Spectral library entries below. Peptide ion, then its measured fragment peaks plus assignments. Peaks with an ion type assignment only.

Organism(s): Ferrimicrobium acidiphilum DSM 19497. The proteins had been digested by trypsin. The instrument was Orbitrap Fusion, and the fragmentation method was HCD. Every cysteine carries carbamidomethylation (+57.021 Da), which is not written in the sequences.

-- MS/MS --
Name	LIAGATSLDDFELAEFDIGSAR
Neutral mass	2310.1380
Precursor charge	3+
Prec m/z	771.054
m/z,intensidad (%),asignación
199.180,11,a2
227.176,11,b2
333.189,12,y3
390.210,41,y4
503.294,37,y5
527.320,11,b6
618.323,55,y6
765.392,90,y7
894.434,97,y8
957.493,39,b10
965.473,100,y9
1078.551,38,y10
1104.550,18,b11
1215.590,19,b12-H2O
1233.604,59,b12
Conf.: near certain

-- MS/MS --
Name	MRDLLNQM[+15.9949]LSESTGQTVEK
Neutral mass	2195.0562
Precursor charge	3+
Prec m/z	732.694
m/z,intensidad (%),asignación
436.227,25,b7++
476.274,10,y4
501.236,19,b8-NH3++
509.748,38,b8++
516.260,9,b4
629.346,31,b5
661.356,25,y6
727.024,19,precursor-NH3+++
743.391,32,b6
762.400,24,y7
849.435,60,y8
871.443,30,b7
978.475,49,y9
1018.487,23,b8
1019.490,24,b8 iso1
1047.496,11,y10-H2O
1065.509,100,y10
1131.571,15,b9
1178.590,29,y11
Conf.: near certain

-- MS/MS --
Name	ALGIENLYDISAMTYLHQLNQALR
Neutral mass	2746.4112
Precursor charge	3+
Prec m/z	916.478
m/z,intensidad (%),asignación
157.133,16,a2
171.112,3,int. LG
175.119,4,y1
185.128,10,b2
242.149,21,b3
327.239,18,a4
355.235,6,b4
357.179,3,int. IEN
456.281,5,a5
484.278,4,b5
490.275,5,y8++
581.293,13,b6-NH3
598.323,5,b6
601.345,5,y5
678.877,5,y11++
683.410,4,a7
694.379,9,b7-NH3
711.406,9,b7
714.427,5,y6
779.912,6,y13++
823.428,23,y14++
842.485,12,y7
879.973,20,y15++
937.484,42,y16++
979.542,27,y8
1019.017,97,y17++
1075.559,22,y18++
1092.630,10,y9
1124.065,7,y19-NH3++
1132.581,40,y19++
1133.082,64,y19++ iso1
1188.089,8,y20-H2O++
1188.592,23,y20-NH3++
1197.100,57,y20++
1197.603,100,y20++ iso1
1255.691,8,y10
1282.156,26,y22++
1356.739,11,y11
1487.791,9,y12
1558.806,6,y13
1645.838,13,y14
Conf.: near certain